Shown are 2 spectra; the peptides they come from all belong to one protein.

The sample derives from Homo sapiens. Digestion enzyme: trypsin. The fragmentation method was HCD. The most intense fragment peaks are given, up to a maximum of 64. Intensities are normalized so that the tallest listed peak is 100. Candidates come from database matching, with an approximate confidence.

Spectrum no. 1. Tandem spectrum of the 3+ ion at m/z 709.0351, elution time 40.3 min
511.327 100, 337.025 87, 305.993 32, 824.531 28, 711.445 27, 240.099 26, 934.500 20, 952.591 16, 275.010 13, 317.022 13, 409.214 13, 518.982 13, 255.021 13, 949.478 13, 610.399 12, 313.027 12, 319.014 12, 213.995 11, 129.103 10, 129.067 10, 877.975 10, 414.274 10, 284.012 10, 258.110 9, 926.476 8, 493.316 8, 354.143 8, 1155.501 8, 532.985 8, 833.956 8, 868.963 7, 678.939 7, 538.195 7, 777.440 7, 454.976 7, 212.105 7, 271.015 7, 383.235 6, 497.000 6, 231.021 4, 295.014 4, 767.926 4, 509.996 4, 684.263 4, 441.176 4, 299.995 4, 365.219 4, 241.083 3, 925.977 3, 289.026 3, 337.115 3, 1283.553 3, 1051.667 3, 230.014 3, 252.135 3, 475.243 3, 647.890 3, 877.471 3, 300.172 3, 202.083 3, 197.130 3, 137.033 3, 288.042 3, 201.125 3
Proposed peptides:
* EQNSNEEDKVQLTVPPGIK (99%)
Peak annotations: 511.327 y(5) | 824.531 y(8) | 711.445 y(7) | 240.099 b(2)-H2O | 934.500 y(17)^2 | 952.591 y(9) | 610.399 y(6) | 129.103 y(1)-H2O | 414.274 y(4) | 258.110 b(2) | 354.143 b(3)-H2O | 1155.501 b(10)-H2O | 833.956 y(15)^2 | 868.963 y(16)-NH3^2 | 767.926 y(14)-H2O^2 | 684.263 b(6)-H2O | 441.176 b(4)-H2O | 365.219 internal PPGI | 241.083 b(2)-NH3 | 925.977 y(17)-NH3^2 | 1283.553 b(11)-H2O | 1051.667 y(10) | 252.135 internal PPG | 647.890 y(12)^2 | 877.471 y(16)^2 | 202.083 internal NS | 197.130 internal VP | 201.125 internal TV

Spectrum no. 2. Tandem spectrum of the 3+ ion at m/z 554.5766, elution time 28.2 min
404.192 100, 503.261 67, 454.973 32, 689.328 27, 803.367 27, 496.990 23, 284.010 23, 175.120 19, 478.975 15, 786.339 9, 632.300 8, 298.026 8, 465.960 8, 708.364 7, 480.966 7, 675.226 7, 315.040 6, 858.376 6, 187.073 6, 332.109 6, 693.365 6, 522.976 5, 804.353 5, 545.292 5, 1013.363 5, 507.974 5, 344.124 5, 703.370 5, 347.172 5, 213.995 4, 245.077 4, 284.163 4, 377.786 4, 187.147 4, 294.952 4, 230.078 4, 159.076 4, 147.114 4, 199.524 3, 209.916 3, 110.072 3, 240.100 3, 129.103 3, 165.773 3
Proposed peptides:
* GGNDSDELANGEVGGDR (99%)
Peak annotations: 404.192 y(4) | 503.261 y(5) | 689.328 y(7) | 803.367 y(8) | 175.120 y(1) | 786.339 y(8)-NH3 | 632.300 y(6) | 675.226 b(7) | 187.073 internal GE | 332.109 internal SDE | 344.124 b(4) | 347.172 y(3) | 245.077 internal DE | 230.078 internal ND | 159.076 internal GE-CO

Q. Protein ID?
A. Transport and Golgi organization protein 1 homolog (MIA3, Q5JRA6).